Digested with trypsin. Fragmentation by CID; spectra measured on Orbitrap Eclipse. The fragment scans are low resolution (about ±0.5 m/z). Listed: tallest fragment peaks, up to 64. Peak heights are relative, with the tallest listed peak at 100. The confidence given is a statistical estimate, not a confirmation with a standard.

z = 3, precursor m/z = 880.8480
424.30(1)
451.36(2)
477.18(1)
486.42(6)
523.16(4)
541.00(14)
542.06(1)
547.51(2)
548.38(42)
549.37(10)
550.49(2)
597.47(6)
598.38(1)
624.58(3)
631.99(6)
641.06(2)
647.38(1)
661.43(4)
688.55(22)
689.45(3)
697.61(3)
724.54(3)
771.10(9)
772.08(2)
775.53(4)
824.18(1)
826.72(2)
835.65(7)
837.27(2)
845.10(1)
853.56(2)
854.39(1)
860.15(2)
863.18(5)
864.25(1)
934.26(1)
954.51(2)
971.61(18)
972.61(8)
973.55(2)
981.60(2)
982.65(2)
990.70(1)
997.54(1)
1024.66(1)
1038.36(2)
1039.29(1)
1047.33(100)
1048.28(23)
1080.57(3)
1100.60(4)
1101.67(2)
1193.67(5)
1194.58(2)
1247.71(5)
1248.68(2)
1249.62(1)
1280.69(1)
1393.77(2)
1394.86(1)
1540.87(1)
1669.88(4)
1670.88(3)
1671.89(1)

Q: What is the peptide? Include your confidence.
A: (+304.21)-IAASYGNVISIFEPVNLPK(+304.21) (99%)

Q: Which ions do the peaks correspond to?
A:
* 1047.33 = b17++
* 548.38 = y2
* 688.55 = b11-H2O++
* 971.61 = y6
* 541.00 = b8++
* 549.37 = y2 isotope
* 771.10 = b12++
* 972.61 = y6 isotope
* 835.65 = b13++
* 631.99 = b10-H2O++
* 486.42 = y6++
* 597.47 = b9++
* 1247.71 = y8
* 1193.67 = b9
* 661.43 = y3
* 1669.88 = b13
* 775.53 = y4
* 1100.60 = y7
* 1670.88 = b13 isotope
* 624.58 = y8++
* 1080.57 = b8
* 697.61 = b11++
* 724.54 = y10++
* 1194.58 = b9 isotope
* 1248.68 = y8 isotope
* 1101.67 = y7 isotope
* 1393.77 = b11
* 1394.86 = b11 isotope
* 1540.87 = b12
* 1280.69 = b10

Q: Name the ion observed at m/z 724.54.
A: Assignment for m/z 724.54: y10++, i.e. the last 10 residues (SIFEPVNLPK), charge 2+.